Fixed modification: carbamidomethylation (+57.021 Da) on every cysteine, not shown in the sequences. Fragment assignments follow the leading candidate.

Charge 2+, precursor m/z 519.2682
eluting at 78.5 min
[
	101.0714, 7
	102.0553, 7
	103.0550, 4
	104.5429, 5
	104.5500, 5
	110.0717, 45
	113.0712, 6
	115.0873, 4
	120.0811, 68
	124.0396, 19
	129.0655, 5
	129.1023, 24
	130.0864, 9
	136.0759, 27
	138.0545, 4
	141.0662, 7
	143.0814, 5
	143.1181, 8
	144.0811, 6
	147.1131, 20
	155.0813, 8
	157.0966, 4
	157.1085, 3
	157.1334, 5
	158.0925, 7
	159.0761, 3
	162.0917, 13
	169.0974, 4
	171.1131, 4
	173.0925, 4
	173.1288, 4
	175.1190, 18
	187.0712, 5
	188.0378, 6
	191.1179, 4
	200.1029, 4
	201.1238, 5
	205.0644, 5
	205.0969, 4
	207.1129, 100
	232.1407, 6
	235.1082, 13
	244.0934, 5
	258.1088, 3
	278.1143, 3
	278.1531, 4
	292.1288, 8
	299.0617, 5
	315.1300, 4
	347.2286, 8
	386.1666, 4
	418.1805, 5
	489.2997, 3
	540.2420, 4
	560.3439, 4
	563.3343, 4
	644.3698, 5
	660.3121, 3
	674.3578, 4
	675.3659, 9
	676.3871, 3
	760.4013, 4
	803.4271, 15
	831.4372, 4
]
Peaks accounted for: 147.1131 is y_1 | 347.2286 is y_3 | 489.2997 is y_5 | 560.3439 is y_6 | 675.3659 is y_7 | 803.4271 is y_9 | 235.1082 is b_2 | 292.1288 is b_3 | 129.1023 is y_1-18 | 130.0864 is y_1-17 | 207.1129 is a_2 | 101.0714 is internal GA-28 | 115.0873 is internal AA-28 | 129.0655 is internal GA | 143.0814 is internal AA | 155.0813 is internal AT-18 | 159.0761 is internal AD-28 | 173.0925 is internal AT | 173.1288 is internal TV-28 | 187.0712 is internal AD | 201.1238 is internal TV | 205.0969 is internal FG | 244.0934 is internal GAD | 258.1088 is internal ADA | 315.1300 is internal GADA | 120.0811 is Imm-F
Possible sequences:
  SFGADAAATVK (prob. 99%)
PTMs: none
Calculated mass: 1036.5189 Da
Error: +2.8 ppm
Intensity explained: 55%
Cleavages seen: 7 of 10
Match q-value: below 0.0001
Measured neutral mass: 1036.522 Da
Residues the ladder does not order: S1-F2, T9-V10

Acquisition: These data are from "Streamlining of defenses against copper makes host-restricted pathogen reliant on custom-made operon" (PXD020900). Sample from Bordetella bronchiseptica. Recorded for this sample: material: cells; medium: Stainer-Scholte medium. The peptides result from digestion with trypsin. Data acquired on Q Exactive.